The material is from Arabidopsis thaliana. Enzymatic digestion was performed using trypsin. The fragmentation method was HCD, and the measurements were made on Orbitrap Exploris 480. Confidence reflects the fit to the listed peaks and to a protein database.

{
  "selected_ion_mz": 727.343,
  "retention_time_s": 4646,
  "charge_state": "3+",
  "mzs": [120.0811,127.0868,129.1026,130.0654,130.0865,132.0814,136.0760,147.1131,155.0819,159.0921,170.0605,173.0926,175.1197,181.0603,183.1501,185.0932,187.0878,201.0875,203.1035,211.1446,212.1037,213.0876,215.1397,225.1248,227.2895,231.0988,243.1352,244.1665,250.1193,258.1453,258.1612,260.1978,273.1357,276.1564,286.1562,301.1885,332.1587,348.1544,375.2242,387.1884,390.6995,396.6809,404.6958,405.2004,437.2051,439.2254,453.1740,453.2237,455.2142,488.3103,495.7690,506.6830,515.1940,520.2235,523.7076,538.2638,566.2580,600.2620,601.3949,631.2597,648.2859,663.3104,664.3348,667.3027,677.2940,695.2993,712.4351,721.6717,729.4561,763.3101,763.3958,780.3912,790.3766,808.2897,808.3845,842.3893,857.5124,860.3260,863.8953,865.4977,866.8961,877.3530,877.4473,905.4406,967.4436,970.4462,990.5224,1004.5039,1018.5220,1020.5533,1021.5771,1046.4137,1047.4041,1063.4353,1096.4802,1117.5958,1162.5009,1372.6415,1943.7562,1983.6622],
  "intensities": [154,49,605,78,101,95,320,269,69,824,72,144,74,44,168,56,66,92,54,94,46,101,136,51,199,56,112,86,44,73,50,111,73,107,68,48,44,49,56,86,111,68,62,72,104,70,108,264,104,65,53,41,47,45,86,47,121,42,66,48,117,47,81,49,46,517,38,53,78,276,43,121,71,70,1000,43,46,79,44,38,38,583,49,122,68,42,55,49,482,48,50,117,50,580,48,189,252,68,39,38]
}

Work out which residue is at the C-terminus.
Lysine (K)

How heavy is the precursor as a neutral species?
Taking the proton mass 1.00728 off the m/z and then multiplying by 3 gives 2179.007 Da.

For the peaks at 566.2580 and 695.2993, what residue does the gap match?
The match is glutamate (E): gap 129.0413, residue mass 129.0426.

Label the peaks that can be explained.
129.1026 (y1-H2O) | 130.0865 (y1-NH3) | 147.1131 (y1) | 159.0921 (immonium W) | 173.0926 (internal EA-CO) | 183.1501 (internal IP-CO) | 201.0875 (internal EA) | 203.1035 (y3^2+) | 211.1446 (internal IP) | 215.1397 (a2) | 225.1248 (b2-H2O) | 243.1352 (b2) | 258.1453 (y2-H2O) | 258.1612 (internal VW-CO) | 276.1564 (y2) | 286.1562 (internal VW) | 348.1544 (b6^2+) | 387.1884 (y3-H2O) | 404.6958 (b7^2+) | 405.2004 (y3) | 453.1740 (internal EADH) | 453.2237 (b8^2+) | 520.2235 (y4) | 523.7076 (y8-NH3^2+) | 538.2638 (a5) | 566.2580 (b5) | 631.2597 (y5-NH3) | 648.2859 (y5) | 667.3027 (a6) | 677.2940 (b6-H2O) | 695.2993 (b6) | 721.6717 (precursor-NH3^3+) | 763.3101 (y6) | 780.3912 (a7) | 790.3766 (b7-H2O) | 808.3845 (b7) | 860.3260 (y7-NH3) | 877.3530 (y7) | 877.4473 (a8) | 905.4406 (b8) | 990.5224 (a9) | 1018.5220 (b9) | 1046.4137 (y8-NH3) | 1063.4353 (y8) | 1117.5958 (b10) | 1162.5009 (y9) | 1372.6415 (y11)

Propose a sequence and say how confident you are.
LEADHEIPIVWNDQDEEK
Confidence: 99%

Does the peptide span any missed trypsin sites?
Missed cleavages: none.

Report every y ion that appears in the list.
y1, y2, y3, y4, y5, y6, y7, y8, y9 and y11.

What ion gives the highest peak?
m/z 808.3845 is b7: the first 7 residues (LEADHEI), charge 1+.